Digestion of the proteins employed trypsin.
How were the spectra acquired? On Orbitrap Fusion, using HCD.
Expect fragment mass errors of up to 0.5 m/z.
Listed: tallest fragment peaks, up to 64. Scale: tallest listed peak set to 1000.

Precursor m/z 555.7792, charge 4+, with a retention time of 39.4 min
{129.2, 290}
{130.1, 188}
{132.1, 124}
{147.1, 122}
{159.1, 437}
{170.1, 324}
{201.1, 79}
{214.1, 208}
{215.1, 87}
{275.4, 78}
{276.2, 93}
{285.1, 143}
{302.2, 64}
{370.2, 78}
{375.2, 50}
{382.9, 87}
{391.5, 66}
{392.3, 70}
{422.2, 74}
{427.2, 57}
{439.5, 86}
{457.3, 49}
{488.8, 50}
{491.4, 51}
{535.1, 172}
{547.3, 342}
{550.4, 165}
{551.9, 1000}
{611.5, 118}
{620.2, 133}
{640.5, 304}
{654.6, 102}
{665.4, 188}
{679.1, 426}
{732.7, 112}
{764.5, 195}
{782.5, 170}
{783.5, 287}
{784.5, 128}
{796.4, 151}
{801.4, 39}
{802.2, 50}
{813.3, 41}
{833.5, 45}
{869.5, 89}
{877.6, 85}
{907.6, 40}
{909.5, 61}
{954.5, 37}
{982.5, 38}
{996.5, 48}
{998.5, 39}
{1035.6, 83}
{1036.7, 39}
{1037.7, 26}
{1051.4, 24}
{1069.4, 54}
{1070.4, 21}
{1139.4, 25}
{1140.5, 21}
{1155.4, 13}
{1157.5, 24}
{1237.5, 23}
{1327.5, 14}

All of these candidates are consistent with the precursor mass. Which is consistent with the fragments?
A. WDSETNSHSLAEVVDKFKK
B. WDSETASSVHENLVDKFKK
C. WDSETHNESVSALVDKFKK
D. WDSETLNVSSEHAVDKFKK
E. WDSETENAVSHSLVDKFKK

WDSETHNESVSALVDKFKK, listed as C. Count of matched b and y ions: 15 for A, 16 for B, 19 for C, 15 for D and 17 for E.

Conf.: firm
Ions assigned: y1-H2O at 129.2; y1 at 147.1; immonium W at 159.1; y2 at 275.4; b2 at 302.2; y6 2+ at 382.9; y3 at 422.2; y7 2+ at 439.5; y4 at 550.4; y11 2+ or y16 3+ at 611.5; y17 3+ at 640.5; y5 at 665.4; y18 3+ at 679.1; y13 2+ at 732.7; y6 at 764.5; y14 2+ at 801.4; y7 at 877.6; y16-H2O 2+ at 907.6; b8-NH3 at 982.5; y9 at 1035.6; y9 isotope at 1036.7; b9-NH3 at 1069.4; b9-NH3 isotope at 1070.4